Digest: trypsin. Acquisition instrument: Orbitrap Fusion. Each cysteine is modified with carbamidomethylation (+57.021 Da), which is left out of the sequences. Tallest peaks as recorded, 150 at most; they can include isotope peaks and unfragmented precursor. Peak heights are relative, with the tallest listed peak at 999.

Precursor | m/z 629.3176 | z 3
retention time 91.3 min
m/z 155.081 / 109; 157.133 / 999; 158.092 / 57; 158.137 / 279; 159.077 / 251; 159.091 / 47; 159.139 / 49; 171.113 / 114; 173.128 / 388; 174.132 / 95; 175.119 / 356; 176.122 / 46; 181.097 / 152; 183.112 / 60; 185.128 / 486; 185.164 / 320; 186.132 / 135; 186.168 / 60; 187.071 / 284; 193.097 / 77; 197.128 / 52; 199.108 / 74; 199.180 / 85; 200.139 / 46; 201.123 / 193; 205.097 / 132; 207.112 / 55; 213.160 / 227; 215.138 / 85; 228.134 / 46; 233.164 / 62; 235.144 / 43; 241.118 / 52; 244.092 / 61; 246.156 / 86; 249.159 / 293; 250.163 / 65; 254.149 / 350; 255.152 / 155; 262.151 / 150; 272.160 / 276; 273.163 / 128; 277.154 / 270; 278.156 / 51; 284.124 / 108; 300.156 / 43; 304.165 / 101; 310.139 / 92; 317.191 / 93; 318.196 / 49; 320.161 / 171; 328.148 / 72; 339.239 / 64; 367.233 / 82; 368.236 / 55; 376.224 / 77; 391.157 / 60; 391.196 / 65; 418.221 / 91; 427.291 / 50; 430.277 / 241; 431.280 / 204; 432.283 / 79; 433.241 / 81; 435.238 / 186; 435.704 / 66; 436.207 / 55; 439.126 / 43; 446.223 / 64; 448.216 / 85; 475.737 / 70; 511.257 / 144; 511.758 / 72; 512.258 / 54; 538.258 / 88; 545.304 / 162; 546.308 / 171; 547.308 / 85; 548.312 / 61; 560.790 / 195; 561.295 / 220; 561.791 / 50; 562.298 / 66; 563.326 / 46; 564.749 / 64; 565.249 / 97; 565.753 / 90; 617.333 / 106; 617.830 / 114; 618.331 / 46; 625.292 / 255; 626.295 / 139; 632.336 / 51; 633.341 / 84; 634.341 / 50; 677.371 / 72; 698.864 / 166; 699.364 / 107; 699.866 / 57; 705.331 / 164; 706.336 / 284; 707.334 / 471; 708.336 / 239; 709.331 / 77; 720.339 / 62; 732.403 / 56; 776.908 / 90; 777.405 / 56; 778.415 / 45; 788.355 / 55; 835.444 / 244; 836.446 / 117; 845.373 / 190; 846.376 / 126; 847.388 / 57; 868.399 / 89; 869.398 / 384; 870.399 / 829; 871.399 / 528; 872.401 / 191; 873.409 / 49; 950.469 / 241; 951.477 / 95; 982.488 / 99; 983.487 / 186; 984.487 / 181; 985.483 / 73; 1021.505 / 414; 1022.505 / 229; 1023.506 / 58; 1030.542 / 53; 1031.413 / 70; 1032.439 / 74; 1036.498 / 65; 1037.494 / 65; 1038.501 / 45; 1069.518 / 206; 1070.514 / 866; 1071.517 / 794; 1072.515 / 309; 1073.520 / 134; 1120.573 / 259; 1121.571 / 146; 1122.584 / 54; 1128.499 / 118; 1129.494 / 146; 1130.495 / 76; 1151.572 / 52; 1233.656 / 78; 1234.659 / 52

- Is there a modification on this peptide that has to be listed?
  No modifications to list.

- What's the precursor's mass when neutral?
  The expression (m/z − 1.00728) × 3 evaluates to 1884.931 Da.

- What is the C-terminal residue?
  R, that is, arginine.

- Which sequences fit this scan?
  - GEFGVYLVADGTNKPYR 0.99

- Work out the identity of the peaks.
  158.092 (y1-NH3) | 159.077 (a2) | 175.119 (y1) | 176.122 (y1+i) | 187.071 (b2) | 244.092 (int. ADG) | 304.165 (int. FGV) | 320.161 (int. GVY) | 376.224 (int. VYL) | 391.157 (b4) | 418.221 (y7^2) | 433.241 (int. GVYL) | 435.238 (y3) | 475.737 (y8^2) | 511.257 (y9^2) | 511.758 (y9^2+i) | 512.258 (y9^2+2i) | 546.308 (y4-NH3) | 547.308 (y4-NH3+i) | 548.312 (y4-NH3+2i) | 560.790 (y10^2) | 561.295 (y10^2+i) | 563.326 (y4) | 617.333 (y11^2) | 617.830 (y11^2+i) | 618.331 (y11^2+2i) | 677.371 (y5) | 698.864 (y12^2) | 699.364 (y12^2+i) | 699.866 (y12^2+2i) | 776.908 (y14^2) | 777.405 (y14^2+i) | 835.444 (y7) | 836.446 (y7+i) | 950.469 (y8) | 951.477 (y8+i) | 1021.505 (y9) | 1022.505 (y9+i) | 1023.506 (y9+2i) | 1120.573 (y10) | 1121.571 (y10+i) | 1122.584 (y10+2i) | 1233.656 (y11) | 1234.659 (y11+i)
Probable second peptide in the scan: LVITPTEPGEGYSFESR, charge 3, m/z 627.98; its peaks: 213.160 (b2) | 262.151 (y2) | 391.196 (y3) | 427.291 (b4) | 538.258 (y4) | 625.292 (y5) | 788.355 (y6) | 845.373 (y7) | 1128.499 (y10)